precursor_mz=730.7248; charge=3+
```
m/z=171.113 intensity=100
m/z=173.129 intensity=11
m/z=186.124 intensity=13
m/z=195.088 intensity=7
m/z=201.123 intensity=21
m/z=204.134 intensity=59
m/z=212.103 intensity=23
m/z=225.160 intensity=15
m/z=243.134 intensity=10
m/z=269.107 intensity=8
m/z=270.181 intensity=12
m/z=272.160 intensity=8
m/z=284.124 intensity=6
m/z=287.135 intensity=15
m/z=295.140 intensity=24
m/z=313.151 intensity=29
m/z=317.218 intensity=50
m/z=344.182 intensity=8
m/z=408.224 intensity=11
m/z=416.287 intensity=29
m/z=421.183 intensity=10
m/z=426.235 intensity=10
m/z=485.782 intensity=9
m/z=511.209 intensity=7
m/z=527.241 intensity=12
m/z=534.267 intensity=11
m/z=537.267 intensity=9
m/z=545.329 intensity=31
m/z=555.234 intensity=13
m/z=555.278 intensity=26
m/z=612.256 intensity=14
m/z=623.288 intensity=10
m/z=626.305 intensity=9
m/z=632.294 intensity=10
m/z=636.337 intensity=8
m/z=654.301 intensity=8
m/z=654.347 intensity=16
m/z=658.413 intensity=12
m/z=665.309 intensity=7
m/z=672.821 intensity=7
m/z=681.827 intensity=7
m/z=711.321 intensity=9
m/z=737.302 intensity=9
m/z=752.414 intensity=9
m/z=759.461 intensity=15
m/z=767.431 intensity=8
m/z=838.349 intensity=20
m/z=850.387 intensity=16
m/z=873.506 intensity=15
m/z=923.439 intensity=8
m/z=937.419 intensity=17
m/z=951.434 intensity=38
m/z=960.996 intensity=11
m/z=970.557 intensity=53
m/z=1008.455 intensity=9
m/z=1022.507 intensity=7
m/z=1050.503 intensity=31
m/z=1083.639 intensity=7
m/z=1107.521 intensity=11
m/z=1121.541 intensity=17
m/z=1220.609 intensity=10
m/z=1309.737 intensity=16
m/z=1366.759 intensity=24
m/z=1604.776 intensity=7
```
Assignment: VAVTGQMHGPELPNTIEVLGK
Confidence: confident
Not ruled out: none
PTMs: none
Chemical formula: C96H160N26O30S
Precursor error: +0.5 ppm
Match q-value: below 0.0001
Protein match: Glutamate--tRNA ligase (gltX, P67021)
Residues: 453-473
Taxon: Staphylococcus aureus
Neutral mass: 2189.153 Da
Residues the ladder does not order: V1-A2, T4-M7, P10-E11, G20-K21
Annotation: 204.13: y2 | 317.22: y3 | 416.29: y4 | 545.33: y5 | 658.41: y6 | 759.46: y7 | 873.51: y8 | 970.56: y9 | 485.78: y9²⁺ | 1083.64: y10 | 1309.74: y12 | 1366.76: y13 | 752.41: y14²⁺ | 961.00: y18²⁺ | 171.11: b2 | 270.18: b3 | 1107.52: b11 | 1220.61: b12 | 186.12: y2-H2O | 173.13: int. VT-CO | 195.09: int. HG | 201.12: int. VT | 212.10: int. PN | 243.13: int. EL | 269.11: int. MH | 272.16: int. AVT | 284.12: int. GPE | 287.14: int. TGQ | 295.14: int. PNT-H2O | 313.15: int. PNT | 344.18: int. TIE | 421.18: int. HGPE | 426.24: int. LPNT | 555.28: int. PNTIE | 654.35: int. PNTIEV

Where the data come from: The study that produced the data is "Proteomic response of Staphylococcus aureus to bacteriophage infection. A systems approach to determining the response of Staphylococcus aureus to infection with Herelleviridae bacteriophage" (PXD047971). The sample is from Staphylococcus aureus. Experimental condition: strain: SA191REV (sequence type 239); material: cells; medium: LB. Proteins were proteolysed with trypsin. Spectrometer: Q Exactive HF.